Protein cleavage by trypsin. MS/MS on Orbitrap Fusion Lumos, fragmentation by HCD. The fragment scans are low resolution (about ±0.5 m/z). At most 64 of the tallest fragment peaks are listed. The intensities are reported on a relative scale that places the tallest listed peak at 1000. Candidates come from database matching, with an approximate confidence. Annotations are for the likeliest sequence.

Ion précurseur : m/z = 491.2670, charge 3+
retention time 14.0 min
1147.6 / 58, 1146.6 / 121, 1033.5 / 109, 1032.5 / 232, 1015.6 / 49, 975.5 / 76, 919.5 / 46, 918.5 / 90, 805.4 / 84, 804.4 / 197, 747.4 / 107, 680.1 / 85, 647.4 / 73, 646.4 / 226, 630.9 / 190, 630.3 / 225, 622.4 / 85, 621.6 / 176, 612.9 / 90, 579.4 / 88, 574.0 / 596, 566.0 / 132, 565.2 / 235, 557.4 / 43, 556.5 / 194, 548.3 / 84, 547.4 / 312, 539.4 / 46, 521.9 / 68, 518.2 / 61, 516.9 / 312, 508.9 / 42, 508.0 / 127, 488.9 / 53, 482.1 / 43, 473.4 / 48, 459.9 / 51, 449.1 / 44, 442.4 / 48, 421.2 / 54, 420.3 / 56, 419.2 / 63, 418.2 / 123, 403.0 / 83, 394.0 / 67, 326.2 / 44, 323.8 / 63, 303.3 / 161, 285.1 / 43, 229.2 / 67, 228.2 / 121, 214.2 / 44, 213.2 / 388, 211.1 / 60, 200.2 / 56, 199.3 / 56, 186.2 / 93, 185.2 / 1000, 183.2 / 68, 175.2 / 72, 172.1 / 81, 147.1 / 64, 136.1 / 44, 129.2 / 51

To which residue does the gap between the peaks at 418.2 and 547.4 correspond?
gap=129.2; residue=glutamate (E); residue mass=129.0

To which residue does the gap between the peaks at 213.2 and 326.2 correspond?
The difference is 113.0, which corresponds to leucine or isoleucine (L/I), residue mass 113.1.

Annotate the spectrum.
a2 (185.2), y11²⁺ (574.0), b2 (213.2), y10²⁺ (516.9), y4 (547.4), y10 (1032.5), y5 (646.4), y12²⁺ (630.3), y7 (804.4), y2 (303.3), y3 (418.2), y11 (1146.6), y10+i (1033.5), y6 (747.4), y8 (918.5), y13²⁺ (680.1), y7+i (805.4), y4+i (548.3), y7²⁺ (403.0), y9 (975.5), y5+i (647.4), y1 (147.1), y5²⁺ (323.8), y11+i (1147.6), y8²⁺ (459.9), y1-H2O (129.2), y8+i (919.5), b3 (326.2), y2-H2O (285.1)

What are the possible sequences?
LVINGGNGTVEDRK 99%

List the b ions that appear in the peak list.
b2 and b3.

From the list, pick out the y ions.
y1, y2, y3, y4, y5, y6, y7, y8, y9, y10, y11, y12 and y13.